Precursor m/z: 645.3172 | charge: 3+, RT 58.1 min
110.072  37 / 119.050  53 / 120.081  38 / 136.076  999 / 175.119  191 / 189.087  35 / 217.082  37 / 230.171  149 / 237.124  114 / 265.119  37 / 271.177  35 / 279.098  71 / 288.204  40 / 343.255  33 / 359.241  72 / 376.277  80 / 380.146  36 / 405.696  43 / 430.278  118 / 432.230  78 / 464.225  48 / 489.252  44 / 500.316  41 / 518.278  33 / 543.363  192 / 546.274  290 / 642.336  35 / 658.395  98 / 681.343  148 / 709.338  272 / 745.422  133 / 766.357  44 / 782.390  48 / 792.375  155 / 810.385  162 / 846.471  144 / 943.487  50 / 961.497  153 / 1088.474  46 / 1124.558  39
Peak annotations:
175.12 → y1 +R
288.20 → y2 +I
359.24 → y3 +A
430.28 → y4 +A
543.36 → y5 +L
658.40 → y6 +D
745.42 → y7 +S
846.47 → y8 +T
961.50 → y9 +D
1124.56 → y10 +Y
432.23 → b2 +[TMT6plex]-SD
489.25 → b3 +G
546.27 → b4 +G
709.34 → b5 +Y
810.39 → b6 +T
1088.47 → b8 +YD
271.18 → y2-NH3
943.49 → y9-H2O
792.38 → b6-H2O
518.28 → a4
681.34 → a5
782.39 → a6
189.09 → TS internal
217.08 → DT internal
237.12 → YT-CO internal
265.12 → YT internal
279.10 → YD internal
380.15 → TYD internal
136.08 → imm(Y)
230.17 → tag ion
Peptide call: [TMT6plex]-SDGGYTYDTSDLAAIR (almost certain, 99%)
Modifications: a TMT 6/10/11-plex tag on the N-terminus; Molecular formula: C80[13C]4H129N20[15N]O31; Mass error: +1.5 ppm; Cleavages seen: 14 of 15; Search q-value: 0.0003; Protein match: Arginine--tRNA ligase, cytoplasmic (RARS1, A0A669BY94); Residues: 382-397; Organism: Oreochromis niloticus; Precursor neutral mass: 1932.930 Da; Residues the ladder does not order: S1-D2

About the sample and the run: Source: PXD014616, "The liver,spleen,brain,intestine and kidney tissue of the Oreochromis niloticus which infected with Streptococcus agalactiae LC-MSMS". Organism: Oreochromis niloticus niloticus. Sample conditions: fraction: 5. The enzyme used for digestion was trypsin. Peptides were fragmented with HCD and the spectra were recorded on Q Exactive.